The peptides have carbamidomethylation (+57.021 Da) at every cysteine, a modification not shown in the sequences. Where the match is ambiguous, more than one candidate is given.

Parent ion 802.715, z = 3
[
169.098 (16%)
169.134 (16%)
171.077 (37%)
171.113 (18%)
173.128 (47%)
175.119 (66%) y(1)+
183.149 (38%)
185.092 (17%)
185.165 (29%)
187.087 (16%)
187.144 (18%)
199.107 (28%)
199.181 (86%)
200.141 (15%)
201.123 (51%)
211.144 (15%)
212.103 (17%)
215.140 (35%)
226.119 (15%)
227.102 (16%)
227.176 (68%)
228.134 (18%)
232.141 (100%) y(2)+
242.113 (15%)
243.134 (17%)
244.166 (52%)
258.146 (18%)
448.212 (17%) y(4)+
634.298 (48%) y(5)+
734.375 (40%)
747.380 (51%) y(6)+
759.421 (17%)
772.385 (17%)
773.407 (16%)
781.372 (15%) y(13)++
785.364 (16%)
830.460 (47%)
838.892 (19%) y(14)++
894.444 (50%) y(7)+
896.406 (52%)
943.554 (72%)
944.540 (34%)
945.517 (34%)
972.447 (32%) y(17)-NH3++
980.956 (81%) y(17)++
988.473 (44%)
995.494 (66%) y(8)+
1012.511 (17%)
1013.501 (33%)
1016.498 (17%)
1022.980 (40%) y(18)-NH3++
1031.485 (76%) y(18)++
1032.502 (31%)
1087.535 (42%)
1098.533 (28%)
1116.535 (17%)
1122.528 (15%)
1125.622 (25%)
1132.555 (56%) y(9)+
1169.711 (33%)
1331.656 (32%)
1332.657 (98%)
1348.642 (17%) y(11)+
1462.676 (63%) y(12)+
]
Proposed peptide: SAWTGLNDVNSEHTFLWTDGR
Confidence in the match: high, 90%
Modified residues: none
Cleavages seen: 14 of 20
Taxon: Homo sapiens
Precursor neutral mass: 2405.123 Da
Stretches of unproven order: S1-W3, G5-N7, S11-E12, T18-D19

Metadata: Taxon: Homo sapiens. The sample: material: lung tissue; clinical group: adjacent non-malignant lung tissue; method: nanoLC-MS/MS, Q Exactive Plus, data-dependent, label-free. The method of fragmentation was HCD.